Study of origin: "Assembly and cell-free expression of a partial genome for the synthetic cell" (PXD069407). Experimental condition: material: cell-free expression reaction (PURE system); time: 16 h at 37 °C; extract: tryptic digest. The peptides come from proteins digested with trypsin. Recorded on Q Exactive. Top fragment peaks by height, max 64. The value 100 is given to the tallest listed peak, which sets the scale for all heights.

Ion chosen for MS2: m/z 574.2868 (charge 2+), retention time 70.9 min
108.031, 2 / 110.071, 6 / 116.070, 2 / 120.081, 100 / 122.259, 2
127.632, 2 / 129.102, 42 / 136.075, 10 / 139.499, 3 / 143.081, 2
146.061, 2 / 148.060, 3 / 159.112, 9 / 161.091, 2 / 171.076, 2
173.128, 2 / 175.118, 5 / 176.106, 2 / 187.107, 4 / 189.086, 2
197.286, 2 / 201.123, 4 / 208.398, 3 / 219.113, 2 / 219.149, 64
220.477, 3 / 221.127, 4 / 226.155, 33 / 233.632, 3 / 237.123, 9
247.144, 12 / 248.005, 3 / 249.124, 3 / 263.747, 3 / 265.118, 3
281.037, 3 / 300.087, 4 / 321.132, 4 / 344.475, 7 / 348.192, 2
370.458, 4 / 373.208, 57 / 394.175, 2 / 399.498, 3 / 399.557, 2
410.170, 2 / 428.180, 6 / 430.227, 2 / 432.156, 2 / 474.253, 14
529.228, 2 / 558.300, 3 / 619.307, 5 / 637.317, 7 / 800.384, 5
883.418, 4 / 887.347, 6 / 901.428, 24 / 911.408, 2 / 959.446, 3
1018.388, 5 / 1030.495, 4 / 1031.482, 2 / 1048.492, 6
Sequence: VFTYYTPKE
Certainty: almost certain
Could also be: none found
Modifications: none
Matched intensity: 69%
From protein: Glycerol-3-phosphate acyltransferase (plsB, P58130)
Location: 91-99
Termini: one end was not made by the enzyme
Marked peaks: 120.081 -> immonium F; 136.075 -> immonium Y; 148.060 -> y1; 219.149 -> a2; 221.127 -> internal FT-CO; 226.155 -> internal PK; 237.123 -> internal TY-CO; 247.144 -> b2; 249.124 -> internal FT; 265.118 -> internal TY; 348.192 -> b3; 373.208 -> y3; 410.170 -> internal TYY-H2O; 428.180 -> internal TYY; 474.253 -> y4; 529.228 -> internal TYYT; 619.307 -> y5-H2O; 637.317 -> y5; 800.384 -> y6; 883.418 -> y7-H2O; 901.428 -> y7; 1030.495 -> y8-H2O; 1031.482 -> y8-NH3; 1048.492 -> y8